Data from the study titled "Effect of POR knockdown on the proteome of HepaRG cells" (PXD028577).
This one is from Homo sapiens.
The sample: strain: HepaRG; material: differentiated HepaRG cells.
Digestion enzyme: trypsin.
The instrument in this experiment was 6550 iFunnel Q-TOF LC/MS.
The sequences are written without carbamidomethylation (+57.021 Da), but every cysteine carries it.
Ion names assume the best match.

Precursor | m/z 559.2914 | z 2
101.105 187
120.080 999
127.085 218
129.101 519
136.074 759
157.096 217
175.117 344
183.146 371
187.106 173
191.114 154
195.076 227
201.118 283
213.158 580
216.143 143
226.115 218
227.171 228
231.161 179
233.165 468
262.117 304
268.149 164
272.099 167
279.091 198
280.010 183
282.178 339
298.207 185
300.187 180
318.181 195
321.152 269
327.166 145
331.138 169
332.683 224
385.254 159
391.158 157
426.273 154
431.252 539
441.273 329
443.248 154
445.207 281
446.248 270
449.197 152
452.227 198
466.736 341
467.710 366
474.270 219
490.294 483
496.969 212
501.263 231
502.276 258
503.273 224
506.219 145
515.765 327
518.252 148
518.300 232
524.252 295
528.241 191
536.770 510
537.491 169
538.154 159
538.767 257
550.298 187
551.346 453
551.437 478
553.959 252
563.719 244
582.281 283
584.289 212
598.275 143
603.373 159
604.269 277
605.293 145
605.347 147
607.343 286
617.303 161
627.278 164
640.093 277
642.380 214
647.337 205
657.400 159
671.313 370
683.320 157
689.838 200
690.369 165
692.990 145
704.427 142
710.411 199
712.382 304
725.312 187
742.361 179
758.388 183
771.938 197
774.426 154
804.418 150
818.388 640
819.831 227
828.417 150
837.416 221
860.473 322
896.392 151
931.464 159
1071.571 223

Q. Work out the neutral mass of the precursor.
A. 1116.568 Da, i.e. (m/z − 1.00728) × 2.

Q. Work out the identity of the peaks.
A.
175.117: y1+
524.252: y4+
671.313: y5+
818.388: y6+
931.464: y7+
187.106: b2+
300.187: b3+
282.178: b3-H2O+
120.080: imm F
136.074: imm Y

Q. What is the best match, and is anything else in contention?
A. {"VSIFFDYAR": "90%"}

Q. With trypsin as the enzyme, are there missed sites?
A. None were missed.

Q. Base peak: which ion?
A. Ion: imm F. m/z: 120.080. Corresponds to the immonium ion of phenylalanine.